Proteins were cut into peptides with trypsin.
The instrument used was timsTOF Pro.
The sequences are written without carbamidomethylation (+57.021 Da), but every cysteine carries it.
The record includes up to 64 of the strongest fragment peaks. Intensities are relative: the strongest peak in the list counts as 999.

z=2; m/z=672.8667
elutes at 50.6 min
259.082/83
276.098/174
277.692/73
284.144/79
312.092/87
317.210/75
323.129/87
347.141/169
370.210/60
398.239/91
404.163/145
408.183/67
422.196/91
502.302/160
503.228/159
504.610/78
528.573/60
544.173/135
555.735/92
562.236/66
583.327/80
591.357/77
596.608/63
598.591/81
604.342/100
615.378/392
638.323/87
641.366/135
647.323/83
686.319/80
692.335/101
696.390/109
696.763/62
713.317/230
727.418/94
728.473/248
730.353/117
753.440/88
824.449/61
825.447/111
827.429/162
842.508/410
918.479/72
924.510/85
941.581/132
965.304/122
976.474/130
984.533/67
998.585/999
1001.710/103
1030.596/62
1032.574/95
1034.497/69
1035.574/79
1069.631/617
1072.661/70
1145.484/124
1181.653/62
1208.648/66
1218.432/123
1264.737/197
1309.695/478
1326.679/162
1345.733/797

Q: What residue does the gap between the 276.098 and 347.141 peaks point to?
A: The step is 71.043; alanine (A) has residue mass 71.037 and matches it.

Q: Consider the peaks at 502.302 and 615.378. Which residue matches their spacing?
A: The interval measures 113.076 and matches leucine or isoleucine (L/I), residue mass 113.084.

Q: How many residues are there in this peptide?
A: 13 residues.

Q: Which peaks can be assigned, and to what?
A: y5 502.302 | y6 615.378 | y7 728.473 | y8 842.508 | y9 941.581 | y10 998.585 | y11 1069.631 | b2 276.098 | b3 347.141 | b4 404.163 | b5 503.228 | b7 730.353 | b7-17 713.317 | LANA internal 370.210

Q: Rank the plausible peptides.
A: M[+15.9949]QAGVNILANAVK [confident]

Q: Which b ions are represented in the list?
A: b2, b3, b4, b5 and b7.

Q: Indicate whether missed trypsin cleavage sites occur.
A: No site was missed.

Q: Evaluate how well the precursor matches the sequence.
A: The error is -3.2 ppm relative to the theoretical m/z of 672.8688.

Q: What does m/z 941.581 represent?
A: Peak m/z 941.581 -> y9: the last 9 residues (VNILANAVK), charge 1+.